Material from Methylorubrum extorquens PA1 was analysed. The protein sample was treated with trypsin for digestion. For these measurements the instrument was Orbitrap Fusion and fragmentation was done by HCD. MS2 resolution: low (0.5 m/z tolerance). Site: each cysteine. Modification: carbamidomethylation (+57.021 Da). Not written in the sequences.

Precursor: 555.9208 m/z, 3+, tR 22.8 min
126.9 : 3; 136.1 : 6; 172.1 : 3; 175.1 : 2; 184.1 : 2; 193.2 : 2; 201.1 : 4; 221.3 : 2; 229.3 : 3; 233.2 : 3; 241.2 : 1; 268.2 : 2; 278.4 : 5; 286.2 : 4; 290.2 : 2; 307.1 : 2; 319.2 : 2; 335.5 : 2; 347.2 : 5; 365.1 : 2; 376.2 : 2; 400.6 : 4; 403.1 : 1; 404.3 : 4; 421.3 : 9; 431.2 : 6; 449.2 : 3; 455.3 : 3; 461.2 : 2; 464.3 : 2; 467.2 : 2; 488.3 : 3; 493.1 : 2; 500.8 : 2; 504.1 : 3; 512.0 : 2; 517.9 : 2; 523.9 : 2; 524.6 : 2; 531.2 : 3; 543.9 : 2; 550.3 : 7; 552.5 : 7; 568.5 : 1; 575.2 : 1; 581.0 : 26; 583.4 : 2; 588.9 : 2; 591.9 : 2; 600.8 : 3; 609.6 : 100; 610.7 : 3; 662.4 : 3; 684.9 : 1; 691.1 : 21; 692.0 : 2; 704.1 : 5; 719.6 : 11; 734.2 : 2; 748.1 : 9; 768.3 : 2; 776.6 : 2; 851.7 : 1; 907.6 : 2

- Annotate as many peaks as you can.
  523.9 y11++; 552.5 y12++ +G; 581.0 y13++ +G; 609.6 y14++ +G; 691.1 y15++ +Y; 719.6 y16++ +G; 748.1 y17++ +G; 776.6 y18++ +G; 286.2 b5; 449.2 b6 +Y; 662.4 b17++; 431.2 b6-H2O; 488.3 b7-H2O; 421.3 a6; 136.1 Imm-Y

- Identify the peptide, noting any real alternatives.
  GGGGGYGGGGGGGFDRGPAR
Match probability: 99%

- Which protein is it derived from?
  Putative transcriptional regulator, cold shock protein (TK0001_2794, A0A1P8QSU0), residues 49 to 68 (not unique: other genes encoding it, 1).

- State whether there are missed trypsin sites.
  1 found, after R16.

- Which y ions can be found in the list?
  y11, y12, y13, y14, y15, y16, y17 and y18.